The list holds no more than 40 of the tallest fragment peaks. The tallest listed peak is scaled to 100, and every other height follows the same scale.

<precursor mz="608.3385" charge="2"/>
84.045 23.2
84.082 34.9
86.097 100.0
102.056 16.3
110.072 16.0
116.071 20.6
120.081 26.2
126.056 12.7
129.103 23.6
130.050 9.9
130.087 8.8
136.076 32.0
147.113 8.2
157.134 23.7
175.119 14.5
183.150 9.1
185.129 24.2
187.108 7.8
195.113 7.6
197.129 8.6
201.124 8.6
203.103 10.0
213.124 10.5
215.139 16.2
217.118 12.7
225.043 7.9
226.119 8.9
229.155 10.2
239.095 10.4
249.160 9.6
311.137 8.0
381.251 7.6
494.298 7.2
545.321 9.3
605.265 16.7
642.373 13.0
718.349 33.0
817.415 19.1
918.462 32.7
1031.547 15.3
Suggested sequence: AILTVLNSNDR [0.99]
Calculated monoisotopic mass: 1214.6619 Da | Explained intensity: 46% | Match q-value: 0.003 | Measured neutral mass: 1214.662 Da | Order taken from the database: A1-I2, N7-D10
Interpreted peaks: {"imm L/I": 86.10, "y6": 718.35, "y8": 918.46, "b2": 185.13, "a2": 157.13, "y7": 817.42, "y5": 605.27, "internal LT": 215.14, "y9": 1031.55, "y1": 175.12, "internal LT-H2O": 197.13, "internal TV": 201.12, "b4-H2O": 381.25}

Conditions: Proteolysis: trypsin. Spectra were acquired on Q Exactive.